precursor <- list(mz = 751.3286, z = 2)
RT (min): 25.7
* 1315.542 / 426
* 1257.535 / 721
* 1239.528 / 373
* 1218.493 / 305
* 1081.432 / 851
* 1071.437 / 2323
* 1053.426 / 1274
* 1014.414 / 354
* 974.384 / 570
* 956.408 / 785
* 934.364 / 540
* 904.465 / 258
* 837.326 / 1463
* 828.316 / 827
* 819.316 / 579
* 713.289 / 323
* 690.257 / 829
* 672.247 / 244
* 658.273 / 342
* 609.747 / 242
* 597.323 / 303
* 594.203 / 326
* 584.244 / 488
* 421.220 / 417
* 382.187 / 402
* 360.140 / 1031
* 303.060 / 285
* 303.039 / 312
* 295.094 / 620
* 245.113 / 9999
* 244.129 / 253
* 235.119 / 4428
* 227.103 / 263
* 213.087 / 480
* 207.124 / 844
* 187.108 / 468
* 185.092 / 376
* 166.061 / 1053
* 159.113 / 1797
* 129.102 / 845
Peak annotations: 245.113 -> y2 +PE; 360.140 -> y3 +D; 934.364 -> y8; 1081.432 -> y9 +F; 1218.493 -> y10 +H; 609.747 -> y10^2; 1315.542 -> y11 +P; 658.273 -> y11^2; 187.108 -> b2 +SV; 421.220 -> b4 +PH; 1014.414 -> b9; 1257.535 -> b11 +KD; 227.103 -> y2-H2O; 1239.528 -> b11-H2O; 159.113 -> a2; 185.092 -> int DP-CO; 207.124 -> int PH-CO; 213.087 -> int DP; 235.119 -> int PH; 244.129 -> int DK; 382.187 -> int PHF; 584.244 -> int PHFSD; 713.289 -> int PHFSDE
Assignment: SVPHFSDEDKDPE 99%
Molecular formula: C64H92N16O26
Mass error: +3.8 ppm
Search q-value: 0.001
Source protein: Neuroendocrine protein 7B2 (SCG5, P05408)
Location: 200-212
Protein's organism: Homo sapiens
Measured neutral mass: 1500.643 Da
Order not shown by the fragments: S1-V2, S6-D9, P12-E13

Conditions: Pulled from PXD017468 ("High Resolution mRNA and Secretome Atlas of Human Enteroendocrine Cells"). The material is from Homo sapiens. Conditions of this sample: material: organoid conditioned medium; treatment: forskolin; dose: 10 µM; time: 24 h secretion after 5 days differentiation; extract: 10 kDa filtrate, endogenous peptides. Digested with trypsin. Acquisition: HCD on Q Exactive HF.